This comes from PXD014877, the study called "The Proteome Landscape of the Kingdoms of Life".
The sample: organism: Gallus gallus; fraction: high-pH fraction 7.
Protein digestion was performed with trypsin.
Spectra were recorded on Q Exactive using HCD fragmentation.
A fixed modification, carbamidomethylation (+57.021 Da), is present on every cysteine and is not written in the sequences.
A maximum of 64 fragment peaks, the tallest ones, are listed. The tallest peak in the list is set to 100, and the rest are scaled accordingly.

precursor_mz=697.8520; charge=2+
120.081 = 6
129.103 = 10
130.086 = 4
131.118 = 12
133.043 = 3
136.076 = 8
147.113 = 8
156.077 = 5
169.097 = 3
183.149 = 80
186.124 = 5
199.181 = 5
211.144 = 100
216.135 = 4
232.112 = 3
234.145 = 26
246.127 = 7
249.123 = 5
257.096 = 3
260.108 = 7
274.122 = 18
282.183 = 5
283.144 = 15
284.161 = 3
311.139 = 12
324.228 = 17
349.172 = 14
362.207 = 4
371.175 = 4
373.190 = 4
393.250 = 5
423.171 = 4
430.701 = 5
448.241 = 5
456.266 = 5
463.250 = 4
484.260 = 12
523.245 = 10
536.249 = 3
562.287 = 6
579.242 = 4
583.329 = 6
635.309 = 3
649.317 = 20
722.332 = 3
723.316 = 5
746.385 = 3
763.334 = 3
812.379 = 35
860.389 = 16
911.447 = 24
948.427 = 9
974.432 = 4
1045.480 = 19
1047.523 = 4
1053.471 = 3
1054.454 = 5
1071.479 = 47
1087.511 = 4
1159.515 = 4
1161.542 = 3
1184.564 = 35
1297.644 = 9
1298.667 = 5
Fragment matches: 147.113 [y1 +K] | 234.145 [y2 +S] | 349.172 [y3 +D] | 448.241 [y4 +V] | 562.287 [y5 +N] | 649.317 [y6 +S] | 812.379 [y7 +Y] | 911.447 [y8 +V] | 1071.479 [y9 +C] | 536.249 [y9^2] | 1184.564 [y10 +I] | 1297.644 [y11 +L] | 211.144 [b2 +PL] | 324.228 [b3 +I] | 484.260 [b4 +C] | 583.329 [b5 +V] | 746.385 [b6 +Y] | 129.103 [y1-H2O] | 130.086 [y1-NH3] | 216.135 [y2-H2O] | 1053.471 [y9-H2O] | 1054.454 [y9-NH3] | 183.149 [a2] | 456.266 [a4] | 232.112 [internal CV-CO] | 246.127 [internal IC-CO] | 260.108 [internal CV] | 274.122 [internal IC] | 373.190 [internal ICV] | 423.171 [internal CVY] | 133.043 [Imm-C(cam)] | 136.076 [Imm-Y]
Call: PLICVYSNVDSK
Confidence: near certain, 99%
Modified residues: only the fixed ones; Molecular formula: C61H99N15O20S; Calculated mass: 1393.6912 Da; Error: -1.2 ppm; Cleavages seen: 11 of 11; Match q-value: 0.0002; Protein: Malonyl-CoA-acyl carrier protein transacylase, mitochondrial (MCAT, A0A1D5PZK7); Position in protein: 303-314; Organism: Gallus gallus; Neutral mass: 1393.689 Da; Stretches of unproven order: none